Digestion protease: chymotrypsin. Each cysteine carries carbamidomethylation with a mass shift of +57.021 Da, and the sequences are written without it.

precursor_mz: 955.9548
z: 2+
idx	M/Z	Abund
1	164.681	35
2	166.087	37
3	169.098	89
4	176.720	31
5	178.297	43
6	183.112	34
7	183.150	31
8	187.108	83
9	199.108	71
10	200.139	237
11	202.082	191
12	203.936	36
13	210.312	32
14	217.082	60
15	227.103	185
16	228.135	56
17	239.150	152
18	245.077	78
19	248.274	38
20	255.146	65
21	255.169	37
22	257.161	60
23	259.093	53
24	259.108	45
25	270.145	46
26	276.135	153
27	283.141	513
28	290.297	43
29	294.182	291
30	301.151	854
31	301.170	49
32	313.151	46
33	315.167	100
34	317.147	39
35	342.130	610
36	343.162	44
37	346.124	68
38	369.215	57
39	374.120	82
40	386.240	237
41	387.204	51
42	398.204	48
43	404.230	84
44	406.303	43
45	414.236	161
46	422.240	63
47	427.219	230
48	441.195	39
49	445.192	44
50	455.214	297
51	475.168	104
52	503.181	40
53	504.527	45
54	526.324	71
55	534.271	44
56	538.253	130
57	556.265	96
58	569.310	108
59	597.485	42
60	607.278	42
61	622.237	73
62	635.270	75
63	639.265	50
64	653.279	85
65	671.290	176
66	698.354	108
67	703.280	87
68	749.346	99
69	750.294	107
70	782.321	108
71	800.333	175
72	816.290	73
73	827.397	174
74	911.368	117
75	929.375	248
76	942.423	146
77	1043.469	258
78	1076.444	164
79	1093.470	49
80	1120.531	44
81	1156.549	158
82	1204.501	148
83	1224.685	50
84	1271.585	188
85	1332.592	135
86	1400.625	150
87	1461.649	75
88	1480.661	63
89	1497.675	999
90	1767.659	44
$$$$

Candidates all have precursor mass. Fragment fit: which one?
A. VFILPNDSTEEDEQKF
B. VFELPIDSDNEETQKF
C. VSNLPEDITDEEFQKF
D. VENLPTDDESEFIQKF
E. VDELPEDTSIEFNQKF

Option C. b and y ions matched: 3 for A, 3 for B, 16 for C, 4 for D and 3 for E.

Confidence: 99%
Explained peaks: 166.087 y1, 169.098 b2-H2O, 187.108 b2, 199.108 internal PE-CO, 200.139 internal NL-CO, 202.082 internal SN, 217.082 internal TD, 227.103 internal PE, 228.135 internal NL, 245.077 internal ED, 257.161 internal QK, 259.093 internal EE, 276.135 internal FQ, 283.141 b3-H2O, 294.182 y2, 301.151 b3, 315.167 internal SNL, 342.130 internal PED, 346.124 internal TDE, 374.120 internal DEE, 386.240 a4, 404.230 y3-H2O, 414.236 b4, 422.240 y3, 445.192 internal DITD, 455.214 internal LPED, 475.168 internal TDEE, 556.265 internal PEDIT, 569.310 y4, 671.290 internal PEDITD, 698.354 y5, 749.346 y12 2+, 827.397 y6, 942.423 y7, 1043.469 y8, 1156.549 y9, 1271.585 y10, 1400.625 y11, 1480.661 y12-NH3, 1497.675 y12